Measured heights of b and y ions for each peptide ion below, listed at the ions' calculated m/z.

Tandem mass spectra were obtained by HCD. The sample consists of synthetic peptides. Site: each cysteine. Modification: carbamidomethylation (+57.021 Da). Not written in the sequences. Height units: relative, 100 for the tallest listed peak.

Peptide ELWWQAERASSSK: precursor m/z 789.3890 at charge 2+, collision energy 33
147.113=24.1 y1+
234.145=24.5 y2+
243.134=28.0 b2+
321.177=15.3 y3+
408.209=8.8 y4+
429.213=35.3 b3+
479.246=6.3 y5+
482.246=6.1 y9++
575.286=37.8 y10++
615.293=7.1 b4+
635.347=19.3 y6+
668.326=78.0 y11++
724.868=14.9 y12++
764.390=20.7 y7+
835.427=74.4 y8+
963.485=94.7 y9+
1099.532=3.1 b8+
1149.565=100.0 y10+
1170.569=5.2 b9+
1257.601=4.1 b10+
1335.644=23.4 y11+
1344.633=8.2 b11+
1431.665=4.8 b12+

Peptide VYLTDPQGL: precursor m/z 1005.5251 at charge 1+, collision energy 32
132.102=1.7 y1+
189.123=0.6 y2+
263.139=27.1 b2+
317.182=9.4 y3+
376.223=7.3 b3+
414.235=100.0 y4+
477.271=2.6 b4+
529.262=10.2 y5+
592.298=4.9 b5+
630.309=1.8 y6+
689.350=0.6 b6+
743.393=1.9 y7+
817.409=1.6 b7+
874.430=1.7 b8+
906.457=0.4 y8+

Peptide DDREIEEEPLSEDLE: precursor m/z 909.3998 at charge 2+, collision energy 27
148.060=14.1 y1+
261.145=25.3 y2+
376.171=8.3 y3+
387.162=1.9 b3+
505.214=5.0 y4+
508.712=4.6 b8++
516.205=4.2 b4+
557.238=12.2 b9++
592.246=9.8 y5+
613.780=5.2 b10++
629.289=19.5 b5+
657.296=8.7 b11++
705.330=0.9 y6+
721.818=1.1 b12++
758.332=16.0 b6+
779.331=5.5 b13++
802.383=45.2 y7+
835.873=4.2 b14++
887.374=25.6 b7+
931.425=4.8 y8+
1016.417=100.0 b8+
1060.468=0.8 y9+
1113.469=2.3 b9+
1189.511=0.9 y10+
1226.554=31.2 b10+
1313.586=6.9 b11+
1442.628=3.7 b12+
1557.655=1.9 b13+